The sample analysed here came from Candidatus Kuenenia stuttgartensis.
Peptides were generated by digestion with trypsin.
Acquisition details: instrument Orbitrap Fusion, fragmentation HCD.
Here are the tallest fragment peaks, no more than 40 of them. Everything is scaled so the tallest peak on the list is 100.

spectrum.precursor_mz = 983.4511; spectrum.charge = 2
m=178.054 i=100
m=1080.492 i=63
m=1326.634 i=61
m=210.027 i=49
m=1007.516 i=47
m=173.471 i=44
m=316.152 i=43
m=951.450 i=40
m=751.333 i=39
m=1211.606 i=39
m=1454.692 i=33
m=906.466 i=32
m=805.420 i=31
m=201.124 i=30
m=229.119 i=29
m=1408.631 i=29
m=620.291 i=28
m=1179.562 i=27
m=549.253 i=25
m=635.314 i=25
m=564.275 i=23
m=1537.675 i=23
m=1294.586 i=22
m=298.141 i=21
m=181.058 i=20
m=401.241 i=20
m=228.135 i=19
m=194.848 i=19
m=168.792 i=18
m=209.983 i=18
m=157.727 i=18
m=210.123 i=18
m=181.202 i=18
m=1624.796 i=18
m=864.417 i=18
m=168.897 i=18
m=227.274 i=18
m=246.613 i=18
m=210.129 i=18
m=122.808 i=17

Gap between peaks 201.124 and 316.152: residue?
Delta = 115.028; match: aspartate (D) (residue mass 115.027).

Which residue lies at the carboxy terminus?
Residue: lysine (K).

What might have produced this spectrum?
VTDIENDVESIMASEDAK
P(correct): 99%
Other candidates: n/a

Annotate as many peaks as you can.
549.25 is y_5+; 620.29 is y_6+; 751.33 is y_7+; 864.42 is y_8+; 951.45 is y_9+; 1080.49 is y_10+; 1179.56 is y_11+; 1294.59 is y_12+; 1408.63 is y_13+; 1537.68 is y_14+; 201.12 is b_2+; 316.15 is b_3+; 298.14 is b_3-H2O+

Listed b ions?
b2 and b3.